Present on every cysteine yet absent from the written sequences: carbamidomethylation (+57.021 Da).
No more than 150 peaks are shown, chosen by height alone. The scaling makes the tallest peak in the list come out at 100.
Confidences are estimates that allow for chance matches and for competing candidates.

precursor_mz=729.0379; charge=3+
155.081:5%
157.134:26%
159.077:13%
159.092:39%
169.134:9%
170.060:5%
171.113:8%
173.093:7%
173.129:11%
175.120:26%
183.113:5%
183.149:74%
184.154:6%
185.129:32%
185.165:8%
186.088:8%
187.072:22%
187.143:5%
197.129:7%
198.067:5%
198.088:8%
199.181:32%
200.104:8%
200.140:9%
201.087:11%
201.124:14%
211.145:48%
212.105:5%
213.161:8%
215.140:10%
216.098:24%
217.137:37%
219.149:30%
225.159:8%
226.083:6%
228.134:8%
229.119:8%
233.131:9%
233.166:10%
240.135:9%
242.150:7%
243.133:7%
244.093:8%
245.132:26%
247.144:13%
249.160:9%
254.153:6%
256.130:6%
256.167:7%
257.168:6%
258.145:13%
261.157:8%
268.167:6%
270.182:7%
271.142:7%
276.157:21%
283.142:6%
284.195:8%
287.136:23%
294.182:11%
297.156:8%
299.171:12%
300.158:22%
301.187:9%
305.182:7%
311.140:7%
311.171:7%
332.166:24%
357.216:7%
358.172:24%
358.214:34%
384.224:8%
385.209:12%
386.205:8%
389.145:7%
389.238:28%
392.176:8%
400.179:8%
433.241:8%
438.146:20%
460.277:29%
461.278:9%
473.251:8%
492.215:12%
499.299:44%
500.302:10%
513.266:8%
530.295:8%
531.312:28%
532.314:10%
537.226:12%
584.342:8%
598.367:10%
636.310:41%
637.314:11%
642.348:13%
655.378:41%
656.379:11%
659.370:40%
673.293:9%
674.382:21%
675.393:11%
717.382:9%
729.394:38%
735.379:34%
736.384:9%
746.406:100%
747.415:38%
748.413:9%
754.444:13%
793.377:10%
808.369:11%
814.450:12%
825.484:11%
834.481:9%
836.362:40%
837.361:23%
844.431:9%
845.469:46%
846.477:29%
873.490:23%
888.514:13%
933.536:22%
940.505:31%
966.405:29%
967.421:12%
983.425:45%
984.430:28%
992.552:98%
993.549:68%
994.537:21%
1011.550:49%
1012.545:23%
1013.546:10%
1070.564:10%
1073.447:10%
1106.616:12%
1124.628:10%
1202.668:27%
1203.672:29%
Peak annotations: [(746.406, "y7"), (992.552, "y9"), (993.549, "y9 iso1"), (845.469, "y8"), (983.425, "b8"), (659.370, "y6"), (836.362, "b7"), (747.415, "y7 iso1"), (358.214, "int. FPI"), (846.477, "y8 iso1"), (1203.672, "y11 iso1"), (966.405, "b8-17"), (460.277, "y4"), (531.312, "y5"), (389.238, "y3"), (984.430, "b8 iso1"), (1202.668, "y11"), (358.172, "int. SQAA"), (287.136, "int. SQA"), (837.361, "b7 iso1"), (276.157, "y2"), (438.146, "int. NCY"), (258.145, "y2-18"), (642.348, "y6-17"), (385.209, "int. AALE"), (808.369, "a7"), (532.314, "y5 iso1"), (673.293, "b6"), (461.278, "y4 iso1"), (748.413, "y7 iso2"), (513.266, "b5"), (386.205, "int. VSQA"), (171.113, "b2"), (384.224, "int. QAAL"), (400.179, "int. GVEN"), (270.182, "b3"), (271.142, "int. QAA"), (256.167, "int. AAL")]
Top hit: LGVENCYFPIFVSQAALEK
Reliability: secure
Competing matches: -
PTMs: only the fixed ones | Calculated monoisotopic mass: 2184.0925 Da | Precursor mass error: -0.3 ppm | Share of listed intensity explained: 40% | Bonds covered: 14 of 18 | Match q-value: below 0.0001 | Protein: Bifunctional glutamate/proline--tRNA ligase (Eprs1, Q8CGC7) | Taxon: Mus musculus | Precursor neutral mass: 2184.092 Da

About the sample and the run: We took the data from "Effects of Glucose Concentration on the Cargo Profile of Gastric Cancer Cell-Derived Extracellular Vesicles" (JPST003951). The sample is from Mus musculus. Recorded for this sample: strain: GAN-KP gastric cancer cells; material: extracellular vesicles from conditioned medium. Proteins were digested with trypsin. Source instrument: Q Exactive.